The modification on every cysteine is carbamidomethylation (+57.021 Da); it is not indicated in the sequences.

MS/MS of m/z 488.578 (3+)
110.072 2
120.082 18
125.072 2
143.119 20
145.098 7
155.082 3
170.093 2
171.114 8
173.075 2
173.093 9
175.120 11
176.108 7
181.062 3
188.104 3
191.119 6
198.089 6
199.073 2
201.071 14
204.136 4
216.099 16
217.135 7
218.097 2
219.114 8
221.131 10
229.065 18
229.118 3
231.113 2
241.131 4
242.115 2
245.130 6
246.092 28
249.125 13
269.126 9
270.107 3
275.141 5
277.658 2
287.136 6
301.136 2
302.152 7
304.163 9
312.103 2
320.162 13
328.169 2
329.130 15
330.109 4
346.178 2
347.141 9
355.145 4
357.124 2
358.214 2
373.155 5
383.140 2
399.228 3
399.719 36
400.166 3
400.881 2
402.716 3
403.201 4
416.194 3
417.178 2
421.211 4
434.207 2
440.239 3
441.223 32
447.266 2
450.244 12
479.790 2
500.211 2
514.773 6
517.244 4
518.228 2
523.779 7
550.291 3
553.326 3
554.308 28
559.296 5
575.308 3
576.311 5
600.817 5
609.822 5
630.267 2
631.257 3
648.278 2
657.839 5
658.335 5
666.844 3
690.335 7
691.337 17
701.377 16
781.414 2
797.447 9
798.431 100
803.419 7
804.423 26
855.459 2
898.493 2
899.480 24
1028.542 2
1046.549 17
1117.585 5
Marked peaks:
m/z 110.072: imm(H)
m/z 120.082: imm(F)
m/z 145.098: int. TA-CO
m/z 155.082: int. TA-H2O
m/z 173.093: int. TA
m/z 175.120: y1
m/z 188.104: int. NT-CO
m/z 191.119: int. AF-CO
m/z 198.089: int. NT-H2O
m/z 216.099: int. NT
m/z 217.135: int. PF-CO
m/z 218.097: a2
m/z 219.114: int. AF
m/z 221.131: int. FT-CO
m/z 229.065: b2-NH3
m/z 231.113: int. FT-H2O
m/z 245.130: int. PF
m/z 246.092: b2
m/z 249.125: int. FT
m/z 277.658: y4++
m/z 287.136: y2-NH3
m/z 302.152: int. TAF-H2O
m/z 304.163: y2
m/z 320.162: int. TAF
m/z 328.169: int. FTP-H2O
m/z 329.130: b3-H2O
m/z 346.178: int. FTP
m/z 347.141: b3
m/z 358.214: int. PFL
m/z 399.719: y6++
m/z 400.166: b4-H2O
m/z 421.211: int. TAFT
m/z 434.207: int. NTAF
m/z 441.223: y3
m/z 450.244: y7++
m/z 514.773: y8-H2O++
m/z 523.779: y8++
m/z 550.291: y9-H2O++
m/z 554.308: y4
m/z 559.296: y9++
m/z 600.817: y10-H2O++
m/z 609.822: y10++
m/z 657.839: y11-H2O++
m/z 658.335: y11-NH3++
m/z 666.844: y11++
m/z 701.377: y5
m/z 798.431: y6
m/z 899.480: y7
m/z 1028.542: y8-H2O
m/z 1046.549: y8
m/z 1117.585: y9
Suggested sequence: MNTAFTPFLHQ[+0.9840]R [secure]
Formula: C66H98N18O18S; Matched intensity: 71%; From protein: Folliculin (FLCN, Q8NFG4); Order taken from the database: none

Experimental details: The sample is from Homo sapiens. Digest: trypsin. The fragmentation method was HCD.